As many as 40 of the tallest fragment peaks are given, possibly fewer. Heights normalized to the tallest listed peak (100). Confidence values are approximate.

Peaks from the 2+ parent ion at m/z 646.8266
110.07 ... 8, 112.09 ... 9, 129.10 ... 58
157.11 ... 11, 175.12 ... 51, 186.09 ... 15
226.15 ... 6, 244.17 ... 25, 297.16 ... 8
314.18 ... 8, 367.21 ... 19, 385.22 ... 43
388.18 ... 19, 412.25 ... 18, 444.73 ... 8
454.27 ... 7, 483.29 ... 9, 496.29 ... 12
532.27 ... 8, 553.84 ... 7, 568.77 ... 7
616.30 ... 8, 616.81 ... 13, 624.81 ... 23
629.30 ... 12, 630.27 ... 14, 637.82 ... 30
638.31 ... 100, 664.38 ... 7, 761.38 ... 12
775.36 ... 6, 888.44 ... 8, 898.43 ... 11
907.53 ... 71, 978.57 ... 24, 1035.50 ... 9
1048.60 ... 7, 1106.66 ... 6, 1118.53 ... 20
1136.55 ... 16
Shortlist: {"RTHHDGAITER": 0.99}
Mods: none
Formula: C52H85N21O18
Theoretical neutral mass: 1291.6381 Da
Mass error: +0.4 ppm
Matched intensity: 46%
Bonds covered: 7 of 10
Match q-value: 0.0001
Protein match: Complement factor D (CFD, P00746)
Residues: 182-192
Species: Homo sapiens
Labelled peaks:
110.07,immonium H
112.09,immonium R-NH3
157.11,y1-H2O
175.12,y1
388.18,b7²⁺
444.73,b8²⁺
532.27,b4
568.77,y10²⁺
630.27,b5-NH3
637.82,p-H2O²⁺
638.31,p-NH3²⁺
761.38,y7
775.36,b7
888.44,b8
898.43,y8
1035.50,y9
1118.53,b10
1136.55,y10
Looks chimeric with: GQKAPAQKAPAPK (2+, m/z 646.38): b2 186.09, y2 244.17, b3 314.18, b4 385.22, y4 412.25, y5 483.29, y9 907.53, y10 978.57, y11 1106.66

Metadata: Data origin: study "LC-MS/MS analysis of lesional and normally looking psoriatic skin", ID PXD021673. The sample was prepared from Homo sapiens. Sample conditions: material: healthy skin; clinical group: healthy volunteer. Proteins were proteolysed with trypsin. Spectra were recorded on Q Exactive using HCD fragmentation.